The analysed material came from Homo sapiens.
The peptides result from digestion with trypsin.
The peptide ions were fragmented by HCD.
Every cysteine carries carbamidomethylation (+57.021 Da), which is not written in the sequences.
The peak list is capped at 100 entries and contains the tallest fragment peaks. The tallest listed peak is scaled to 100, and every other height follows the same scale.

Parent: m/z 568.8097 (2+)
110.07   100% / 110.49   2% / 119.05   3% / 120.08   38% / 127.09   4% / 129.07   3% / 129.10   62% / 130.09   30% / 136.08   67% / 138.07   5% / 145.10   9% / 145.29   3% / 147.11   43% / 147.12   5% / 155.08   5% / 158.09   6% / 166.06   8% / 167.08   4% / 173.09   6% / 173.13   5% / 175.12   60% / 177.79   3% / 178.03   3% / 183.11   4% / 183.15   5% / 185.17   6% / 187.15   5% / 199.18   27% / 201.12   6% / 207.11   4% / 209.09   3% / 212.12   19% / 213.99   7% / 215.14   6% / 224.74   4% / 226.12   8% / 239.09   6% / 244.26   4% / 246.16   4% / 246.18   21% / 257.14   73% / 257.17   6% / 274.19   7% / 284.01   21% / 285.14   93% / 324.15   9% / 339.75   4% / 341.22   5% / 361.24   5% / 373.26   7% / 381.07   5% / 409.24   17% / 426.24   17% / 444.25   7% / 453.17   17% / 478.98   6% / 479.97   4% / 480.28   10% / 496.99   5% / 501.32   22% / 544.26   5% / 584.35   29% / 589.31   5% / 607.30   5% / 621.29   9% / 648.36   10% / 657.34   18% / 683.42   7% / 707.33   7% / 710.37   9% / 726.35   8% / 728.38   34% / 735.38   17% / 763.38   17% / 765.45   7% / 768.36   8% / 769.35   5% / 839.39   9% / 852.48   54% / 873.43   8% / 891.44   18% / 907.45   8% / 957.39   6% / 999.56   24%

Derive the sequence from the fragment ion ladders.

Given a precursor m/z of 568.8097 and a charge of 2+, the neutral mass equals 1135.605 Da.

The y series is read from the C-terminus and starts from water plus a proton (19.018):
y1 147.11: +128.09 = K
y2 246.18: +99.07 = V
y3 409.24: +163.06 = Y
y4 480.28: +71.04 = A
y(n) 765.45: +285.17 = an unresolved gap
y(n) 852.48: +87.03 = S
y(n) 999.56: +147.08 = F
Last y ion to whole peptide (MH+): 137.05 = H

b series | from N-terminus | start H+ (1.007):
b2 285.14: +284.13 = possibly F + H
b(n) 657.34: +372.20 = an unresolved gap
b(n) 728.38: +71.04 = A
b(n) 891.44: +163.06 = Y
Final b -> MH+ less water: 227.16 = possibly K + V

Result: HFS[285.17 Da]AYVK, incomplete where a mass is shown.

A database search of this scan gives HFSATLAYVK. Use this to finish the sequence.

285.17 = ATL (calculated 285.169)
Its calculated mass is 1135.603 Da, and the precursor gives 1135.605.

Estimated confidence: 0.99
Peak annotations: 110.07 (Imm-H) | 120.08 (Imm-F) | 129.10 (y1-H2O) | 130.09 (y1-NH3) | 136.08 (Imm-Y) | 145.10 (internal AT-CO) | 147.11 (y1) | 155.08 (internal AT-H2O) | 173.09 (internal AT) | 187.15 (internal TL-CO) | 215.14 (internal TL) | 246.18 (y2) | 257.14 (a2) | 285.14 (b2) | 409.24 (y3) | 480.28 (y4) | 657.34 (b6) | 710.37 (b7-H2O) | 728.38 (b7) | 765.45 (y7) | 852.48 (y8) | 873.43 (b8-H2O) | 891.44 (b8) | 999.56 (y9)